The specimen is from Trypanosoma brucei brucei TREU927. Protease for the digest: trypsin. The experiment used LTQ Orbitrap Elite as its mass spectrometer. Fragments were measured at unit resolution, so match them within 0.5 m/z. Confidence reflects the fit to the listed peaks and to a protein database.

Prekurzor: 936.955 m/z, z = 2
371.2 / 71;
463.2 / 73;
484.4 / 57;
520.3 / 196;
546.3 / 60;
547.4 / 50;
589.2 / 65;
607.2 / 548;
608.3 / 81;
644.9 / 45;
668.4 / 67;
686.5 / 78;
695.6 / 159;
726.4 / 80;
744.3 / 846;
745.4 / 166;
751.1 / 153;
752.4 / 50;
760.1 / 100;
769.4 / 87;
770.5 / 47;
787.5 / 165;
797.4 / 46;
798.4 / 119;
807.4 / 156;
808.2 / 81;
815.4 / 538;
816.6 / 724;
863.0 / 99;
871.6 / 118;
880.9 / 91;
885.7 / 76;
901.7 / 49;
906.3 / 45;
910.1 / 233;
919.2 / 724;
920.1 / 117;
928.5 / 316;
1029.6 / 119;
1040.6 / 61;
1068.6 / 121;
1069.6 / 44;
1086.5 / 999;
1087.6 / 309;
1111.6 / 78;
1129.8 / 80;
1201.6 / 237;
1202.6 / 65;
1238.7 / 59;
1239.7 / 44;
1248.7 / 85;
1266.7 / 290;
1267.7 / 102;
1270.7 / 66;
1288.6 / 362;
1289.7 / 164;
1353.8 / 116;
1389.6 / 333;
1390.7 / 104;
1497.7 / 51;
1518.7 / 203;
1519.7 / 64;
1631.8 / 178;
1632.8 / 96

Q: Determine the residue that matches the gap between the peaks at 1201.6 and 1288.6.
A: It works out to 87.0, which fits serine (S) (residue mass 87.0).

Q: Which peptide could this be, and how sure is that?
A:
- LQLETSDGTLAHSGSGGSR, probability 0.99

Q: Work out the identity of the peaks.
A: [(1086.5, "y12"), (744.3, "y8"), (816.6, "y17²⁺"), (607.2, "y7"), (815.4, "y9"), (1288.6, "y14"), (1389.6, "y15"), (928.5, "y10"), (1087.6, "y12 13C"), (1266.7, "b12"), (1201.6, "y13"), (1518.7, "y16"), (520.3, "y6"), (1631.8, "y17"), (745.4, "y8 13C"), (787.5, "b7"), (1289.7, "y14 13C"), (695.6, "y15²⁺"), (807.4, "y17-H2O²⁺"), (751.1, "y16-H2O²⁺"), (1068.6, "y12-H2O"), (1029.6, "y11"), (871.6, "y18-H2O²⁺"), (1353.8, "b13"), (1390.7, "y15 13C"), (1267.7, "b12 13C"), (760.1, "y16²⁺"), (1632.8, "y17 13C"), (880.9, "y18²⁺"), (769.4, "b7-H2O"), (1248.7, "b12-H2O"), (608.3, "y7 13C"), (726.4, "y8-H2O"), (1111.6, "b11-H2O"), (463.2, "y5"), (1270.7, "y14-H2O"), (589.2, "y7-H2O"), (1202.6, "y13 13C"), (1519.7, "y16 13C"), (1040.6, "b10-H2O"), (1238.7, "a12"), (484.4, "b4"), (1497.7, "b15"), (797.4, "y9-H2O"), (644.9, "y14²⁺"), (1069.6, "y12-H2O 13C")]

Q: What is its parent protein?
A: Uncharacterized protein (Tb08.5H5.480, Q57UJ2), residues 1141 to 1159.

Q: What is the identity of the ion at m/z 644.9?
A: The ion y14²⁺ accounts for m/z 644.9: the last 14 residues (SDGTLAHSGSGGSR), charge 2+.

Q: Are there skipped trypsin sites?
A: None were missed.

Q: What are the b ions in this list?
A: b4, b7, b12, b13 and b15.